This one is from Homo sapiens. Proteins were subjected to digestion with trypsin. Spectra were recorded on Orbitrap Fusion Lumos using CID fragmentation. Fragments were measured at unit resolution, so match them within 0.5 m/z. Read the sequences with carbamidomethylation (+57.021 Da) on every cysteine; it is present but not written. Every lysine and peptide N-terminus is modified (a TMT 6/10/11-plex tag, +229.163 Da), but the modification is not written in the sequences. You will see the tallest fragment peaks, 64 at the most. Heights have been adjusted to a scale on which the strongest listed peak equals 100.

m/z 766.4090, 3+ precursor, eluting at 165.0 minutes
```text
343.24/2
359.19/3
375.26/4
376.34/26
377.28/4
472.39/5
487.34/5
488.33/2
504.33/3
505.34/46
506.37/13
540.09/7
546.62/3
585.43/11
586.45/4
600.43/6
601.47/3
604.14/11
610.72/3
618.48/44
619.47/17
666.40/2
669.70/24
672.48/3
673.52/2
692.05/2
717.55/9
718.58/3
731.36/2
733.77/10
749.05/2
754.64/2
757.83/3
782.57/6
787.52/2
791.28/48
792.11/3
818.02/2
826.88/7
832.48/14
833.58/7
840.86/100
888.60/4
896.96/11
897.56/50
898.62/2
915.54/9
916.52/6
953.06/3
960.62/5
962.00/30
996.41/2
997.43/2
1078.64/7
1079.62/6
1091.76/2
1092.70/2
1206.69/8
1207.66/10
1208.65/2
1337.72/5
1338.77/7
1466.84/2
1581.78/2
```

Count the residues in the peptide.
Number of residues: 15.

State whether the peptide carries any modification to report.
No, none to report.

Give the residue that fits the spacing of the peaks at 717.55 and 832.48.
A difference of 114.93 is observed; it matches aspartate (D), residue mass 115.03.

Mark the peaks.
840.86 b12^2; 791.28 b11^2; 505.34 y2; 618.48 y3; 376.34 y1; 669.70 b9^2; 619.47 y3 M+1; 832.48 y5; 506.37 y2 M+1; 585.43 b3; 604.14 b8^2; 896.96 b13^2; 733.77 b10^2; 915.54 b6; 717.55 y4; 1206.69 b8; 540.09 b7^2; 1078.64 b7; 833.58 y5 M+1; 916.52 b6 M+1; 1079.62 b7 M+1; 600.43 y3-18; 1337.72 b9; 487.34 y2-18; 472.39 b2; 960.62 y6; 377.28 y1 M+1; 586.45 b3 M+1; 546.62 y7^2; 672.48 b4; 718.58 y4 M+1; 1091.76 y7; 692.05 y9^2; 787.52 b5; 488.33 y2-18 M+1; 1092.70 y7 M+1

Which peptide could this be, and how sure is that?
EILSDQYQMQDVLEK
Certainty: very high

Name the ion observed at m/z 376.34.
The signal at m/z 376.34 corresponds to y1, namely the last residue (K), charge 1+.

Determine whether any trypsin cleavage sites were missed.
No site was missed.